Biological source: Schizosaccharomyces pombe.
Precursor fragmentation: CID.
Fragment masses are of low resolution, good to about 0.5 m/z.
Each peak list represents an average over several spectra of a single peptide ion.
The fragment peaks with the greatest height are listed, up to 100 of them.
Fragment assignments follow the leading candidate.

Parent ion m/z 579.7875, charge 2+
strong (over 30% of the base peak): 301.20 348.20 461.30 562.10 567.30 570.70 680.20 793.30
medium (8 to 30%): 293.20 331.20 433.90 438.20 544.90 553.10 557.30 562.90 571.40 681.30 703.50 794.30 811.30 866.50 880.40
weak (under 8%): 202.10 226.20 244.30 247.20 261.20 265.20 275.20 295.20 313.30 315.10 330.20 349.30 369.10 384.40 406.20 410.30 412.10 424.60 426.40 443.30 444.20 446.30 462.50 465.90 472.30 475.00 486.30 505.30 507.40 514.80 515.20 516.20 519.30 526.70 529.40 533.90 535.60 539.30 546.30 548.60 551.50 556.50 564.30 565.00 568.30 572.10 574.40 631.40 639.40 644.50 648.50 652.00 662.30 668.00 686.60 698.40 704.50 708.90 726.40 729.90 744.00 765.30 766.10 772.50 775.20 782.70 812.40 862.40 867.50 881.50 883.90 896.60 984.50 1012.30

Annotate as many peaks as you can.
  261.20 y2
  265.20 a2
  275.20 b2-H2O
  293.20 b2
  330.20 y3-H2O
  331.20 y3-NH3
  348.20 y3
  433.90 y7^2
  438.20 b3-H2O
  443.30 y4-H2O
  461.30 y4
  557.30 a4 or y5-NH3
  567.30 b4-H2O
  568.30 b4-H2O iso1
  570.70 parent-H2O^2
  574.40 y5
  698.40 b5
  703.50 y6
  704.50 y6 iso1
  811.30 b6
  812.40 b6 iso1
  866.50 y7
  867.50 y7 iso1
  880.40 b7-H2O
  881.50 b7-H2O iso1

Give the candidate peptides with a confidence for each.
EYYELLSNK
Confidence in the match: 0.99
Competing matches: none in contention

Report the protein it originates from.
eIF-2-alpha kinase activator gcn1 (gcn1, Q10105), residues 1360 to 1368.

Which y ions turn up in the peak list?
y2, y3, y4, y5, y6 and y7.